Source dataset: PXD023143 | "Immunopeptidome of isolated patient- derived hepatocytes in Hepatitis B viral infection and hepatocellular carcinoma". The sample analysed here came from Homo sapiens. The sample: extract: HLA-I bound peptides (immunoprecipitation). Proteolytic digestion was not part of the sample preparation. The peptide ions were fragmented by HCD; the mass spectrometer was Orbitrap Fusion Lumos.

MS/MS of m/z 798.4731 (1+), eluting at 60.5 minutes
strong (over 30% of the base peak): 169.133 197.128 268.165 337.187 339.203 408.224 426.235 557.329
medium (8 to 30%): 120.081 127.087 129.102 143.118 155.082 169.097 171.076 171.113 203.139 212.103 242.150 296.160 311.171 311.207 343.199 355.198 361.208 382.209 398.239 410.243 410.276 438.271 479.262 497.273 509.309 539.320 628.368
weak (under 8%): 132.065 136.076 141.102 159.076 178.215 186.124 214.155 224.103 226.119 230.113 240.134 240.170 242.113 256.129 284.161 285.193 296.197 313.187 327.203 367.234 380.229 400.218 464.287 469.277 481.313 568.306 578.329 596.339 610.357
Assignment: AVAPVASAL
Reliability: leaning, 75%
Alternatives: AVAAPSVLA [doubtful, 25%]
Peak annotations, assuming the first: internal VAP at 268.165, y6 at 557.329, b4 at 339.203, internal PVASA at 426.235, internal PVAS at 355.198, b5 at 438.271, b3 at 242.150, internal ASA-H2O at 212.103, y7 at 628.368, b6 at 509.309, b2 at 171.113, a4 at 311.207, y4-H2O at 343.199, y2 at 203.139, y6-H2O at 539.320, a5 at 410.276, a2 at 143.118, y4 at 361.208, a6 at 481.313, internal VAPV at 367.234, b7-H2O at 578.329, b7 at 596.339, a3 at 214.155, y7-H2O at 610.357, internal ASA at 230.113